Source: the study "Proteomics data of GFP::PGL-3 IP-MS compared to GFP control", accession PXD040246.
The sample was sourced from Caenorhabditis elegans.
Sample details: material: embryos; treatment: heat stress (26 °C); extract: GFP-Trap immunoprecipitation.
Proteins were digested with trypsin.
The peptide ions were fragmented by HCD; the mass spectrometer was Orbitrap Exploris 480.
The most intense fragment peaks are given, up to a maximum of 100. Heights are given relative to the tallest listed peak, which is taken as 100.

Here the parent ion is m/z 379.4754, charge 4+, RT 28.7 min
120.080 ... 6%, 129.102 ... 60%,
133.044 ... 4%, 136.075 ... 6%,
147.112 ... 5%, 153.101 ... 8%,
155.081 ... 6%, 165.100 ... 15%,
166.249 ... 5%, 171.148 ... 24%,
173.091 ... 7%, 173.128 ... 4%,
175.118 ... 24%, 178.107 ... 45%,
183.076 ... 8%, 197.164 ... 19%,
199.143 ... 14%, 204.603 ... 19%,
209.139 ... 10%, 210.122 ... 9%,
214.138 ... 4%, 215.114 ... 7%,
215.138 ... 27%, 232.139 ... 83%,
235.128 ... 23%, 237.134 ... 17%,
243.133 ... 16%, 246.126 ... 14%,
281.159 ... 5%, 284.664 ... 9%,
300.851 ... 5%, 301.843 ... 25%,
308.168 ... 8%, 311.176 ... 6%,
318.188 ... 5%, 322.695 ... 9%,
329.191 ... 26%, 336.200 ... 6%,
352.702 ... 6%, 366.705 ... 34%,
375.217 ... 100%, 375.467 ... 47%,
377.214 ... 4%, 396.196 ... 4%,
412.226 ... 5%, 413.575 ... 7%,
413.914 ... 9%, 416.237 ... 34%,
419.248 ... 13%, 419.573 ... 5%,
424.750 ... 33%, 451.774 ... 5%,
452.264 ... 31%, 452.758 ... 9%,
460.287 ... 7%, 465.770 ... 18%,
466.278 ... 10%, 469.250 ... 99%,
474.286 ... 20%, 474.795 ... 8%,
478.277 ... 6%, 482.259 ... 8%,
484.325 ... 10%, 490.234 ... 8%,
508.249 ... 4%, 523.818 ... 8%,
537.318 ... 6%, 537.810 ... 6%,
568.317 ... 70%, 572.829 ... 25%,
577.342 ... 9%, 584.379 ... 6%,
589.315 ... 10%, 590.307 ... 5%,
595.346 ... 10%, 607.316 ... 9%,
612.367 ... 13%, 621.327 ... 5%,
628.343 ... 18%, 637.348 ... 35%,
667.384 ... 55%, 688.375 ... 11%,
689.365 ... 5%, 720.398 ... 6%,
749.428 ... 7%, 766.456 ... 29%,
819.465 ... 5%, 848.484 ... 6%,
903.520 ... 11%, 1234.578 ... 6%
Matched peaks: 175.118 [y1 +R] | 232.139 [y2 +G] | 329.191 [y3 +P] | 165.100 [y3++] | 412.226 [y4 +T(-18.01)] | 469.250 [y5 +G] | 235.128 [y5++] | 568.317 [y6 +V] | 284.664 [y6++] | 667.384 [y7 +V] | 766.456 [y8 +V] | 903.520 [y9 +H] | 452.264 [y9++] | 301.843 [y9+++] | 537.318 [y11++ +GI] | 572.829 [y12++ +A] | 637.348 [y13++ +E] | 612.367 [b6] | 749.428 [b7 +H] | 375.217 [b7++] | 848.484 [b8 +V] | 424.750 [b8++] | 474.286 [b9++ +V] | 523.818 [b10++ +V] | 215.114 [y2-NH3] | 628.343 [y13-H2O++] | 482.259 [b5-NH3] | 595.346 [b6-NH3] | 366.705 [b7-NH3++] | 416.237 [b8-NH3++] | 465.770 [b9-NH3++] | 155.081 [internal PG] | 171.148 [internal VV-CO] | 199.143 [internal VV] | 209.139 [internal HV-CO] | 215.138 [internal LE-CO] | 237.134 [internal HV] | 243.133 [internal LE] | 308.168 [internal GIH] | 336.200 [internal HVV]
Call: KLEAGIHVVVGT(-18.01)PGR
How sure: highly likely, 90%
Modified residues: dehydration on T12
Molecular formula: C68H115N21O18
Theoretical neutral mass: 1513.8729 Da
Share of listed intensity explained: 67%
Bonds covered: 12 of 14
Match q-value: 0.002
Protein's organism: Caenorhabditis elegans
Precursor neutral mass: 1513.872 Da
Stretches of unproven order: K1-L2, G5-I6